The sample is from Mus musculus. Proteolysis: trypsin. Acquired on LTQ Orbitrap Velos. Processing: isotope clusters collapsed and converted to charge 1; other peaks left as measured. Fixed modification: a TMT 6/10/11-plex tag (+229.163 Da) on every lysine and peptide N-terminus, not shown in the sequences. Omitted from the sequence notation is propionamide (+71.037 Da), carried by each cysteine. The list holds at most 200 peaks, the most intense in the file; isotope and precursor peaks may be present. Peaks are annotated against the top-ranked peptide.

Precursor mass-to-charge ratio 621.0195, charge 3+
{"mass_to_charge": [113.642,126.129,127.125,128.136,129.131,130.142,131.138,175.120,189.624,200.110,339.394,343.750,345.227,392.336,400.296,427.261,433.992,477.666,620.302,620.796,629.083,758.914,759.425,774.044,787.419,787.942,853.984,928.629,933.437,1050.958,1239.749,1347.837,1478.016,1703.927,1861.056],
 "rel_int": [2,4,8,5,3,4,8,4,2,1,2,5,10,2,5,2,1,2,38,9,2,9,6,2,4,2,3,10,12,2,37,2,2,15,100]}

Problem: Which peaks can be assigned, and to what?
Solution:
mz,ion
175.120,y1 +R
345.227,y3 +GL
933.437,y8
343.750,b2++ +KV
400.296,b3++ +I
928.629,b4 +E
758.914,b9++
787.419,b10++ +G
1861.056,precursor
126.129,reporter ion
127.125,reporter ion
128.136,reporter ion
129.131,reporter ion
130.142,reporter ion
131.138,reporter ion

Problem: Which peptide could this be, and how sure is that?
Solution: KVIEPMACDGLR
Reliability: 0.99
Next best: none in contention